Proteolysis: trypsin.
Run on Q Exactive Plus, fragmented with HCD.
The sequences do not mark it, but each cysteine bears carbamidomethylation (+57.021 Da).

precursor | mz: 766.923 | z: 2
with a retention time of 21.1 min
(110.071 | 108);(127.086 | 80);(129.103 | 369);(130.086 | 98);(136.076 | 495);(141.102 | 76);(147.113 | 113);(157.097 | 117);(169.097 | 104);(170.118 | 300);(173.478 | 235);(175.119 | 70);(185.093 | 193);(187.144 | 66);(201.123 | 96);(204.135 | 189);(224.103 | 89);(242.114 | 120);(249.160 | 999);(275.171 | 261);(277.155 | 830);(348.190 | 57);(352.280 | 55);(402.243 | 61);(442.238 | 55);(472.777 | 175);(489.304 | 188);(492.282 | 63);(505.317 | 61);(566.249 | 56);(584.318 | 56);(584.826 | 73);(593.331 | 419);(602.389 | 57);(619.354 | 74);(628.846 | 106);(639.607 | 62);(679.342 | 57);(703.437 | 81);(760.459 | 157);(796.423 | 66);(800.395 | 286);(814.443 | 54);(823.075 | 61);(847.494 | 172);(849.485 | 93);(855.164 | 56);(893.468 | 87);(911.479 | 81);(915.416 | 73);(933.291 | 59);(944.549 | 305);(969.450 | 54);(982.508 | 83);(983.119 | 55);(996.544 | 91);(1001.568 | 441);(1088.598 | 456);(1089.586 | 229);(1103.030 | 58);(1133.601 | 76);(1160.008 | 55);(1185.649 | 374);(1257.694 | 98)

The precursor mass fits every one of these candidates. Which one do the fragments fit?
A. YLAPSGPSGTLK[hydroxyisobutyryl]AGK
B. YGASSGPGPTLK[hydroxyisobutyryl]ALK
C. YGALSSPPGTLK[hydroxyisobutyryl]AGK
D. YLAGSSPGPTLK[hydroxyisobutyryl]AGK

It is A, YLAPSGPSGTLK[hydroxyisobutyryl]AGK.

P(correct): 90%
Peak assignments:
y_1 147.113
y_2 204.135
y_3 275.171
y_4 489.304
y_5 602.389
y_6 703.437
y_7 760.459
y_8 847.494
y_9 944.549
y_9²⁺ 472.777
y_10 1001.568
y_11 1088.598
y_12 1185.649
y_12²⁺ 593.331
y_13²⁺ 628.846
b_2 277.155
b_3 348.190
y_1-H2O 129.103
y_1-NH3 130.086
y_10-H2O²⁺ 492.282
y_12-H2O²⁺ 584.318
a_2 249.160
int AP-CO 141.102
int PS-CO 157.097
int AP 169.097
int PS 185.093
int PSG-H2O 224.103
int PSG 242.114
immonium Y 136.076